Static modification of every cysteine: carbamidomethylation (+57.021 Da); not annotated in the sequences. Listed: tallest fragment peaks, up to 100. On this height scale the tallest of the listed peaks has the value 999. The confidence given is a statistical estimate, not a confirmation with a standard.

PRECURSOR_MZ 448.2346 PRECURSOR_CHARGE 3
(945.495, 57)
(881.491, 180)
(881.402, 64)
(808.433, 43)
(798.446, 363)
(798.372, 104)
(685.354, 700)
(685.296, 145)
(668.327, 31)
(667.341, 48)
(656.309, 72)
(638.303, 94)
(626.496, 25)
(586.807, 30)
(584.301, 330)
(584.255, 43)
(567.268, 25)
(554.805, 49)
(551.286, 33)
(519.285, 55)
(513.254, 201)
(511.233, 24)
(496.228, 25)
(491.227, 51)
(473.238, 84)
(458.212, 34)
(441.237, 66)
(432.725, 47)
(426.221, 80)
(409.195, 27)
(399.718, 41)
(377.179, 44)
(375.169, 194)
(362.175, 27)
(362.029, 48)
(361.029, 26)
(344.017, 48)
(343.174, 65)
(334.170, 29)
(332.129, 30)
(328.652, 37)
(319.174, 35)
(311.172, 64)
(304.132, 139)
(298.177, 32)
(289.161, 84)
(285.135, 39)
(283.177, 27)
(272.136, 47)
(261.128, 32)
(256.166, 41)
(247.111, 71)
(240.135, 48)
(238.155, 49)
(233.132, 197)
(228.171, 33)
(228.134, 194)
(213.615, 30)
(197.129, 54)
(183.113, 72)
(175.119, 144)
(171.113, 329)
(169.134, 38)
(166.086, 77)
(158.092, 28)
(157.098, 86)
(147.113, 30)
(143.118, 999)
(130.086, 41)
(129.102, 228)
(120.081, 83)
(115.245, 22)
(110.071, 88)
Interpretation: AVAGVM[Oxidation]ITASHNR 99%
Elemental formula: C55H95N19O18S; Share of listed intensity explained: 46%; Bonds covered: 10 of 12; From protein: Glucose 1,6-bisphosphate synthase (PGM2L1, Q6PCE3); Residues: 166-178; Observed mass: 1341.682 Da; Order not shown by the fragments: A1-V2, G4-V5
Matched peaks: 110.071 (imm H), 143.118 (a2), 158.092 (y1-NH3), 171.113 (b2), 175.119 (y1), 213.615 (y3(2+)), 228.134 (internal VAG), 272.136 (y2-NH3), 289.161 (y2), 304.132 (internal GVM[Oxidation]), 334.170 (y6-H2O(2+)), 343.174 (y6(2+)), 362.175 (internal M[Oxidation]IT), 375.169 (internal AGVM[Oxidation]), 399.718 (y7(2+)), 409.195 (y3-NH3), 426.221 (y3), 441.237 (y8-CH4SO(2+)), 473.238 (y8(2+)), 496.228 (y4-NH3), 513.254 (y4), 551.286 (y10(2+)), 567.268 (y5-NH3), 584.301 (y5), 586.807 (y11(2+))

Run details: This sample is of Homo sapiens origin. Sample conditions: clinical group: histologically normal; time: adult; material: frontal cortex; extract: basic reversed-phase peptide fractionation; method: basic reversed-phase fractionation, LTQ Orbitrap Elite; fraction: 13. For digestion, trypsin was used. Fragmentation | HCD.